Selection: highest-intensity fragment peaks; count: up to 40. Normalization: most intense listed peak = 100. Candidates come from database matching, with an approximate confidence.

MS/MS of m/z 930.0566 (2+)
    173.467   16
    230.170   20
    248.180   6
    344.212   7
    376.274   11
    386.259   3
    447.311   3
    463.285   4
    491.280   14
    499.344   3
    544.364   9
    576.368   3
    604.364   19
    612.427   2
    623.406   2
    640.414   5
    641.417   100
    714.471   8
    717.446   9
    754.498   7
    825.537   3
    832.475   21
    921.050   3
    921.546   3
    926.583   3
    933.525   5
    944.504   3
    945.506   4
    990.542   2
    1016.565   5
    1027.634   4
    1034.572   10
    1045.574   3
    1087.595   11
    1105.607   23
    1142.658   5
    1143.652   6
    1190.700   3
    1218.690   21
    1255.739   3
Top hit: [+229.1629]-NFIIDTTAIPPAK[+229.1629]
Chance of being right: 0.99
PTMs: a TMT 6/10/11-plex tag on the N-terminus and a TMT 6/10/11-plex tag on K13; Calculated monoisotopic mass: 1858.0970 Da; Precursor mass error: +0.9 ppm; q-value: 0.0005; From protein: Exo-beta-1,3-glucanase-like protein (CTHT_0043120, G0SAQ5); Residues: 87-99; Precursor neutral mass: 1858.099 Da
Fragment ions: 230.170 (intact tag), 344.212 (b1), 376.274 (y1), 447.311 (y2), 463.285 (a2), 491.280 (b2), 544.364 (y3), 576.368 (a3), 604.364 (b3), 623.406 (y4-18), 641.417 (y4), 717.446 (b4), 754.498 (y5), 825.537 (y6), 832.475 (b5), 921.050 (prec-18^2+), 921.546 (prec-17^2+), 926.583 (y7), 933.525 (b6), 1016.565 (b7-18), 1027.634 (y8), 1034.572 (b7), 1087.595 (b8-18), 1105.607 (b8), 1142.658 (y9), 1143.652 (y9 M+1), 1190.700 (a9), 1218.690 (b9), 1255.739 (y10)
Apparently also in the isolation window: [+229.1629]-GVLLC[+57.0215]GDVVPIQK[+229.1629], 2+, precursor 928.56. Ions: 386.259 (b2), 499.344 (b3), 612.427 (b4), 714.471 (y4), 944.504 (b7)

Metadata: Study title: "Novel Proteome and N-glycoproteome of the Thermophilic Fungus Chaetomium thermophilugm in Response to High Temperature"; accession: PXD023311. Sample from Thermochaetoides thermophila. Sample details: strain: CGMCC 3.17990; material: mycelium; medium: CCM medium; time: 3 days growth; temperature: 30, 50 and 55 °C mixed in one TMT set; fraction: 16. The peptides come from proteins digested with trypsin. Instrument = Q Exactive Plus; fragmentation = HCD.